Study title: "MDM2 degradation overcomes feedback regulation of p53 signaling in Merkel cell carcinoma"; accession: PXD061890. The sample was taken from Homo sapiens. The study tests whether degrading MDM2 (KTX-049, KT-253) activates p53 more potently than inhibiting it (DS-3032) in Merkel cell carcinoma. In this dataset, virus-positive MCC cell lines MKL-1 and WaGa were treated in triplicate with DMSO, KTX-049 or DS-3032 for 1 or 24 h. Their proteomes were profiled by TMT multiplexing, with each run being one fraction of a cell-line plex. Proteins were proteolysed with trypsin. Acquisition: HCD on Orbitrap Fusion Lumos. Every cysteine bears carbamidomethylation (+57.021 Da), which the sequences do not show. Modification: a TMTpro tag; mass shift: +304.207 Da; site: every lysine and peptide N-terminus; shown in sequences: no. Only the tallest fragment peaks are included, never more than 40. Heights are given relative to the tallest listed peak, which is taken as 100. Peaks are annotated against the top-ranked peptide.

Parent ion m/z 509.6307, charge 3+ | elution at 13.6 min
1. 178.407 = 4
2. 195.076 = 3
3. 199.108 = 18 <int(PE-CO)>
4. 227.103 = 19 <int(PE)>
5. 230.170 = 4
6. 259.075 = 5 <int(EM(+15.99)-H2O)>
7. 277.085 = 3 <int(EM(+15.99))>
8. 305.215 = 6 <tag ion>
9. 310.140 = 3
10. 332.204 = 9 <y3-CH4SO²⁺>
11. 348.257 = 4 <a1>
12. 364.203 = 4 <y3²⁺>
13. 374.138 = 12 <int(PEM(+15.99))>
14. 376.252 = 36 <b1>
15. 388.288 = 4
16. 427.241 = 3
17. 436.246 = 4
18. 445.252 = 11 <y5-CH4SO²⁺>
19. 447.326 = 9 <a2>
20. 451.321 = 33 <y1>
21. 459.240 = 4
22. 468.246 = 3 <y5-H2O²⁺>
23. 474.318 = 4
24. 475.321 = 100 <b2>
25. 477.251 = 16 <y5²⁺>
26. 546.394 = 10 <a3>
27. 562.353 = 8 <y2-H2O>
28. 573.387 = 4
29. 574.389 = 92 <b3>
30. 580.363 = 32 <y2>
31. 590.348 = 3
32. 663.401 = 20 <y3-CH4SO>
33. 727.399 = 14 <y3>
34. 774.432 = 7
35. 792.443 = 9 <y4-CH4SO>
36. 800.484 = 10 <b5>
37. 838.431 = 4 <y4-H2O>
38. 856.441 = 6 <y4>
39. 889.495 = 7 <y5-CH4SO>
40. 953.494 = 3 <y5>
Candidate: AVVPEM(+15.99)EK
Assignment confidence: 99%
Modified residues: oxidation on M6; Elemental formula: C55[13C]14H117N11[15N]4O20S; Bond coverage: 7 of 7; Observed mass: 1525.870 Da; Order not shown by the fragments: none